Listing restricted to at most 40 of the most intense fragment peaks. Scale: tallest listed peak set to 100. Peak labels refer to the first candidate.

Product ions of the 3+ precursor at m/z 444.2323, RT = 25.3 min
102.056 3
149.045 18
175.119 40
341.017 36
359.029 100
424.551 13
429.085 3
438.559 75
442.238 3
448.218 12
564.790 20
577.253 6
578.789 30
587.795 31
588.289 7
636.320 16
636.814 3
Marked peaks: {"102.056": "Imm-E", "175.119": "y1", "438.559": "precursor-NH3^3", "442.238": "b7^2", "448.218": "y4", "577.253": "y5", "578.789": "b10^2", "587.795": "y10^2"}
Peptide call: RAIQREEGSER 0.90
Calculated monoisotopic mass: 1329.6749 Da
Explained intensity: 48%
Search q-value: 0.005
Source protein: Bifunctional protein HldE (hldE, Q88D93)
Position in protein: 309-319
Precursor neutral mass: 1329.675 Da

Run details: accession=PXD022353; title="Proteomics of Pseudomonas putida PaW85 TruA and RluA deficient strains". The origin of the sample is Pseudomonas putida KT2440. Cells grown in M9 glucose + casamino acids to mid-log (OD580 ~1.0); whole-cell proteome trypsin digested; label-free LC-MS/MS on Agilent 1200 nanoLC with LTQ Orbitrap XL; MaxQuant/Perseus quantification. Recorded for this sample: strain: PaW85 (KT2440 isogenic); material: whole cells; genotype: wild type; medium: M9 glucose + casamino acids; time: mid-log phase. Protease for the digest: trypsin. Acquisition instrument: LTQ Orbitrap XL.